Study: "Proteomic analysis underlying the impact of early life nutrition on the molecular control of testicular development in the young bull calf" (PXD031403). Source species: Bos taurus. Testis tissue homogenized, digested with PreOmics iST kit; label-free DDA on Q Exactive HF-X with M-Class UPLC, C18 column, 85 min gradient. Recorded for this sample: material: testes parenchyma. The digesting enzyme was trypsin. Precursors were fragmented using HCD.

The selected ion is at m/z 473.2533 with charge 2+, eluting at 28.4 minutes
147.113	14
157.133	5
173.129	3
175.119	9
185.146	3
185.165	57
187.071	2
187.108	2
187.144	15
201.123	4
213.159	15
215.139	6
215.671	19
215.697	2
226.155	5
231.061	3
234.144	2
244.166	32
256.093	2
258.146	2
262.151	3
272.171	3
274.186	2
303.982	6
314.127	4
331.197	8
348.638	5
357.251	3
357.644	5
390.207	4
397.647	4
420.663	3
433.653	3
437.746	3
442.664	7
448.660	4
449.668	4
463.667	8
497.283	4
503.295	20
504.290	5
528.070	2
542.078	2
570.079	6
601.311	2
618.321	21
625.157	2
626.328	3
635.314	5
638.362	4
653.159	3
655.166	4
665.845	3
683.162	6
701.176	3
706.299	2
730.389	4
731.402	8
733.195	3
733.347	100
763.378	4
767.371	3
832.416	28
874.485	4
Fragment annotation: [(175.119, "y1"), (262.151, "y2"), (390.207, "y3"), (503.295, "y4"), (618.321, "y5"), (733.347, "y6"), (832.416, "y7"), (213.159, "b2"), (185.165, "a2"), (231.061, "int DD")]
Hits: {"IVDDLQSR": "99%"}
Modifications: none
Calculated monoisotopic mass: 944.4927 Da
Intensity explained: 49%
Backbone bonds with an ion: 7 of 7
From protein: Phosphopantothenate--cysteine ligase (PPCS, A0A3S5ZP75)
Taxon: Bos taurus
Measured neutral mass: 944.492 Da